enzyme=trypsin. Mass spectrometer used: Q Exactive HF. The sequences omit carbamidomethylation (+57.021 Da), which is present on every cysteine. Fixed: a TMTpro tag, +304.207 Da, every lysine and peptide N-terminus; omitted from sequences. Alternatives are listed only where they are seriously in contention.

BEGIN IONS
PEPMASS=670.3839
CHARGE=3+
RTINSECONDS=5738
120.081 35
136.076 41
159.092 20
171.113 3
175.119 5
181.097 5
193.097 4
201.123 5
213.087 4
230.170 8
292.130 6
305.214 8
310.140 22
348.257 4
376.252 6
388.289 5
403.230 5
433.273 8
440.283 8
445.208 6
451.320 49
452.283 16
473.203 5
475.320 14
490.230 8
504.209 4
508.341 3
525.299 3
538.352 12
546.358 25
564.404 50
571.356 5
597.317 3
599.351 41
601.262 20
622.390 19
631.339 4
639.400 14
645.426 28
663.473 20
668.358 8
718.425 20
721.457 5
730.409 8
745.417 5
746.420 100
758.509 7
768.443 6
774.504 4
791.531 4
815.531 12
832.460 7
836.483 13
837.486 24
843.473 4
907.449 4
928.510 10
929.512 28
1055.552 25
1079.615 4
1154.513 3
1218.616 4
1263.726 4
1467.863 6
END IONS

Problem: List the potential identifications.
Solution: FFFPPDYQVLK, probability 99%

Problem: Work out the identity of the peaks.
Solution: 746.420 -> b3; 564.404 -> y2; 451.320 -> y1; 599.351 -> b2; 136.076 -> Y immonium; 120.081 -> F immonium; 1055.552 -> b6; 310.140 -> int(PPD); 718.425 -> a3; 601.262 -> int(PPDYQ); 663.473 -> y3; 452.283 -> b1; 305.214 -> tag ion; 292.130 -> int(YQ); 473.203 -> int(PPDY); 571.356 -> a2; 213.087 -> int(PD); 1218.616 -> b7; 504.209 -> int(PDYQ); 1263.726 -> y8; 843.473 -> b4; 791.531 -> y4; 774.504 -> y4-NH3
Probably co-isolated: AVFVDLEPTVIDEVR (3+), giving 175.119 -> y1; 403.230 -> y3; 475.320 -> b2; 622.390 -> b3; 631.339 -> y5; 721.457 -> b4; 730.409 -> y6; 836.483 -> b5; 928.510 -> y8